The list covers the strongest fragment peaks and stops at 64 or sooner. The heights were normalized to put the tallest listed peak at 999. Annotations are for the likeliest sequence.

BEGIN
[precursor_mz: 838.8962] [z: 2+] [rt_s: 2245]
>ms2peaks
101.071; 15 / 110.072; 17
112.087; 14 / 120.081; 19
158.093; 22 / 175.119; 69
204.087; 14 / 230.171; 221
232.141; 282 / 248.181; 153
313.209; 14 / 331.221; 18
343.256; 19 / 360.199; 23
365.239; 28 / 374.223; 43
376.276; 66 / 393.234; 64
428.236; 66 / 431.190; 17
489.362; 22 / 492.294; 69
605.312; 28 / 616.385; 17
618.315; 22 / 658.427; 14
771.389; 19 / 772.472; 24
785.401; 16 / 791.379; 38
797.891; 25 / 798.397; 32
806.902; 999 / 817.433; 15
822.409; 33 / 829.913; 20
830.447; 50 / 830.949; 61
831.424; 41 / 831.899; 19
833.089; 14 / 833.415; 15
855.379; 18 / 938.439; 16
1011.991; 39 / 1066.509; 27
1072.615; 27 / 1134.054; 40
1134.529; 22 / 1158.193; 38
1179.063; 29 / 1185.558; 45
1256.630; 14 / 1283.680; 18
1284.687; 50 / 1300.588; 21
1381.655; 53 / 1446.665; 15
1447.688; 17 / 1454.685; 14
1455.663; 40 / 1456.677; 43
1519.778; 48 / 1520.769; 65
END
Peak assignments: 175.119 [y1], 232.141 [y2], 822.409 [y7], 1185.558 [y10], 1300.588 [y11], 855.379 [b5], 158.093 [y1-NH3], 431.190 [y4-NH3], 428.236 [b2-CH4SO], 791.379 [b5-CH4SO], 1066.509 [b7-CH4SO], 1381.655 [b10-CH4SO], 806.902 [precursor-CH4SO^2], 101.071 [imm. Q], 112.087 [imm. R-NH3], 120.081 [imm. F], 230.171 [intact tag]
Possible peptides: {"[+229.1629]-M[+15.9949]DSFEFQVTDGR": "90%"}
Modified residues: a TMT 6/10/11-plex tag on the N-terminus and oxidation on M1; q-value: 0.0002; Neutral mass: 1675.778 Da; Residues whose order the peaks leave open: S3-E5, F6-D10

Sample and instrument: Species: Rattus norvegicus. Sample details: material: adenohypophysis; multiplexed conditions: negative control and GnRH (gonadorelin) treated. Digest: trypsin. Precursors were fragmented using HCD; instrument: Q Exactive HF.